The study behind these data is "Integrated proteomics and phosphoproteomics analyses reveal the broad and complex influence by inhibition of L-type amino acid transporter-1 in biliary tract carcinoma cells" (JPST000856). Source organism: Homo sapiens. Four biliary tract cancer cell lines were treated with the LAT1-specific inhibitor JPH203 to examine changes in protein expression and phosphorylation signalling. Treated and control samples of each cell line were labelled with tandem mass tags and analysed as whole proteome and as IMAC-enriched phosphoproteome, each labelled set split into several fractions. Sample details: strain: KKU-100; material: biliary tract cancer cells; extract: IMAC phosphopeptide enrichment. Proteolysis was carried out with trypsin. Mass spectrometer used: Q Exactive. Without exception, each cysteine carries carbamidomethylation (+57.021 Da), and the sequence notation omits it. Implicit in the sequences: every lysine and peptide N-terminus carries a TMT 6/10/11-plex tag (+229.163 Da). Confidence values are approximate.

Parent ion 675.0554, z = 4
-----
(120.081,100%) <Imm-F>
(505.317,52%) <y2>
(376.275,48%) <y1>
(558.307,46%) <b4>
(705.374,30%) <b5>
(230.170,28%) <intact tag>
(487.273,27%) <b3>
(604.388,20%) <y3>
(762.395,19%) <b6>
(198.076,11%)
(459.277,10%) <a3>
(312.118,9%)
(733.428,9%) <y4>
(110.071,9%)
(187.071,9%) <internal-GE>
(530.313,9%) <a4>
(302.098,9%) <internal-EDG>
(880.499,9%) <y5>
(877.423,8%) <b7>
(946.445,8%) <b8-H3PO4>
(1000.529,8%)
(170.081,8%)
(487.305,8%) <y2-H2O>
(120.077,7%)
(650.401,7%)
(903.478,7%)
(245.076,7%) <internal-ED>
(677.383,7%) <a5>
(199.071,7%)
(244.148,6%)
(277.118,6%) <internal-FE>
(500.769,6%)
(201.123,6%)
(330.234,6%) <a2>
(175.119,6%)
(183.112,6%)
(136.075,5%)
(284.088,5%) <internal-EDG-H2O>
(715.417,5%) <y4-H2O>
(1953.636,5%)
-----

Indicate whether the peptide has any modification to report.
Yes, the peptide bears phosphorylation on S8.

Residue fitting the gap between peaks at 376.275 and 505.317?
The spacing of 129.042 matches glutamate (E), whose residue mass is 129.043.

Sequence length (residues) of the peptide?
The peptide is 20 residues long.

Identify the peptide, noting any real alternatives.
GAEAFGDS[Phospho]EEDGEDVFEVEK 0.90

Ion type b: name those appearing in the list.
b3, b4, b5, b6 and b7.